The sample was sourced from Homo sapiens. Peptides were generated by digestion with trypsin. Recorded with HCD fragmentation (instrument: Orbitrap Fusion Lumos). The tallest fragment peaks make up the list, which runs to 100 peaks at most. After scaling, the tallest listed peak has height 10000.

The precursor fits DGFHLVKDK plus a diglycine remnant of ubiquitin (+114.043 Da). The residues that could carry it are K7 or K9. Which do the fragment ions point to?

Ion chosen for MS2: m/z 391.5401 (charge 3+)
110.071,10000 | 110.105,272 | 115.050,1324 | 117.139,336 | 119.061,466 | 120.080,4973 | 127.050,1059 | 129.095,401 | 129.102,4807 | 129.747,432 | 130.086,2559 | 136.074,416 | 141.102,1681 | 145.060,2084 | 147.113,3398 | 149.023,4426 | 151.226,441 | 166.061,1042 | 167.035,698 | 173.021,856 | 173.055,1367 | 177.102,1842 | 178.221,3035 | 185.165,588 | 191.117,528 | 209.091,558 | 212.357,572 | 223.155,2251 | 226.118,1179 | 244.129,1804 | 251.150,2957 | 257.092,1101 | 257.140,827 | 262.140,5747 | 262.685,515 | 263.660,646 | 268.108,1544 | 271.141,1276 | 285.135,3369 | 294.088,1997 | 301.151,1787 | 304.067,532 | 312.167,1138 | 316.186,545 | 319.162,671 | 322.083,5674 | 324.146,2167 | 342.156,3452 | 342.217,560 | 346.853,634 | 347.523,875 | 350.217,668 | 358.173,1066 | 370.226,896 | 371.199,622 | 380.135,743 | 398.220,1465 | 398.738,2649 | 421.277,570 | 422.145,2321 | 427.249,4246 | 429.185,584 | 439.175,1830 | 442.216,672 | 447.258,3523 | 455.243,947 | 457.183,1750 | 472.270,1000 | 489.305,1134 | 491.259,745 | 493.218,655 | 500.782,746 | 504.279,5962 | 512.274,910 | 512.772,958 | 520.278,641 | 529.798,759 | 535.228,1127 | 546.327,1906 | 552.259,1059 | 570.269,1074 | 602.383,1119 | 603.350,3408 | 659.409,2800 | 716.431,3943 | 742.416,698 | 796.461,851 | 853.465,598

Site assignment: K7 (DGFHLVK(gg)DK). A fit to y1 at 147.113 and y2 at 262.140 is obtained with K7 and not with K9.

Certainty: very high
Ion assignments:
m/z 147.113: y1
m/z 262.140: y2
m/z 504.279: y3
m/z 603.350: y4
m/z 716.431: y5
m/z 427.249: y6²⁺
m/z 500.782: y7²⁺
m/z 173.055: b2
m/z 457.183: b4
m/z 570.269: b5
m/z 129.102: y1-H2O
m/z 130.086: y1-NH3
m/z 244.129: y2-H2O
m/z 439.175: b4-H2O
m/z 552.259: b5-H2O
m/z 145.060: a2
m/z 429.185: a4
m/z 342.156: int. GFH
m/z 350.217: int. HLV
m/z 398.220: int. FHL
m/z 455.243: int. GFHL
m/z 110.071: immonium H
m/z 120.080: immonium F